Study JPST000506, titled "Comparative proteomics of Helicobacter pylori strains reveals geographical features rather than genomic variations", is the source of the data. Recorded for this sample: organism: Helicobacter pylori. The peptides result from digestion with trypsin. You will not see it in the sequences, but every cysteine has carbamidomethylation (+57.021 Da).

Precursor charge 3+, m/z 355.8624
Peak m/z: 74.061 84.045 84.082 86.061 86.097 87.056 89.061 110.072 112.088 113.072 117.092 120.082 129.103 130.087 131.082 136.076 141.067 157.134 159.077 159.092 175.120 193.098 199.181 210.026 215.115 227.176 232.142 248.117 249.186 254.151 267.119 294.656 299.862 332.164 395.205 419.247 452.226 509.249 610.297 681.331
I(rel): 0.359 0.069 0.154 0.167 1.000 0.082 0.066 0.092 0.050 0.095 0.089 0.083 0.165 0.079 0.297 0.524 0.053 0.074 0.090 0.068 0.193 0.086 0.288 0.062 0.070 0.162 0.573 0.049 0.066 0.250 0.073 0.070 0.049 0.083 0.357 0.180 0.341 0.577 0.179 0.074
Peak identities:
175.120  y1
232.142  y2
395.205  y3
452.226  y4
509.249  y5
610.297  y6
681.331  y7
159.077  b2
215.115  y2-NH3
332.164  y7-H2O^2
141.067  b2-H2O
254.151  b3-H2O
131.082  a2
199.181  int. LL-CO
227.176  int. LL
74.061  immonium T
86.097  immonium L/I
112.088  immonium R-NH3
136.076  immonium Y
Possible peptides:
1) GTLLATGGYGR - almost certain, 99%
Mods: none
Formula: C46H76N14O15
Error: +3.7 ppm
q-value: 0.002
Organism: Helicobacter pylori
Observed mass: 1064.565 Da